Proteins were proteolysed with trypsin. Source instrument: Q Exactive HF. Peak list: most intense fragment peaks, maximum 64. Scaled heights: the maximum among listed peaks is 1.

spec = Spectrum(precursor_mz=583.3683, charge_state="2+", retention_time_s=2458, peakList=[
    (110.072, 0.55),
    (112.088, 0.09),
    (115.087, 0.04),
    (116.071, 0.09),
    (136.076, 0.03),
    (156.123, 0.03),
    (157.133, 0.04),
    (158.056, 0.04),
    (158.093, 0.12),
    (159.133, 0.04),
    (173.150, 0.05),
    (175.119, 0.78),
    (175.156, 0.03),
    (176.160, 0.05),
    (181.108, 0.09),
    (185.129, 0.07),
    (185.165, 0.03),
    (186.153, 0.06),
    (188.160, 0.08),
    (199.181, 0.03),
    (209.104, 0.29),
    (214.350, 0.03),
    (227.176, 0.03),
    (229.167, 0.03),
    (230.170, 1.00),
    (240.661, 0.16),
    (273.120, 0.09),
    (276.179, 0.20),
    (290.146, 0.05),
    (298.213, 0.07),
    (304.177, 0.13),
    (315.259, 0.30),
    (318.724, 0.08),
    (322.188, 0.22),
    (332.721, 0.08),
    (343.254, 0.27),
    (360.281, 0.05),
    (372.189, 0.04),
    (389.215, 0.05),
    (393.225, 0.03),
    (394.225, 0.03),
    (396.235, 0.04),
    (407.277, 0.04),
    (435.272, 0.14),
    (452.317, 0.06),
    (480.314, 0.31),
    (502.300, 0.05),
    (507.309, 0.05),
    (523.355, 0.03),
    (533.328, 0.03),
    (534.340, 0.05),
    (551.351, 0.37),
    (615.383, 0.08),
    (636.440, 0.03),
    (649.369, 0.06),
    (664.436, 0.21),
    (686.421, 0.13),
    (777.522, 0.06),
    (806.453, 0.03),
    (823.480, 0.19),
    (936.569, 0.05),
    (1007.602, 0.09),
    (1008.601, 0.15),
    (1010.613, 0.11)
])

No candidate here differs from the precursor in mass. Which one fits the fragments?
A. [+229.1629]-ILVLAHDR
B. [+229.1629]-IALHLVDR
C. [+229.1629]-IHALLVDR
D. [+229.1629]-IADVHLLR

C, namely [+229.1629]-IHALLVDR.

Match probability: 99%
Peak labels:
- imm. H, 110.072
- imm. R-NH3, 112.088
- internal AL-CO, 157.133
- y1-NH3, 158.093
- y1, 175.119
- internal HA-CO, 181.108
- internal AL, 185.129
- internal LL-CO, 199.181
- internal HA, 209.104
- internal LL, 227.176
- tag ion, 230.170
- y2-NH3, 273.120
- y2, 290.146
- internal ALL, 298.213
- a1, 315.259
- internal HAL, 322.188
- b4 2+, 332.721
- b1, 343.254
- y3-NH3, 372.189
- y3, 389.215
- internal HALL, 435.272
- a2, 452.317
- b2, 480.314
- y4, 502.300
- a3, 523.355
- b3, 551.351
- y5, 615.383
- a4, 636.440
- b4, 664.436
- y6, 686.421
- b5, 777.522
- y7-NH3, 806.453
- y7, 823.480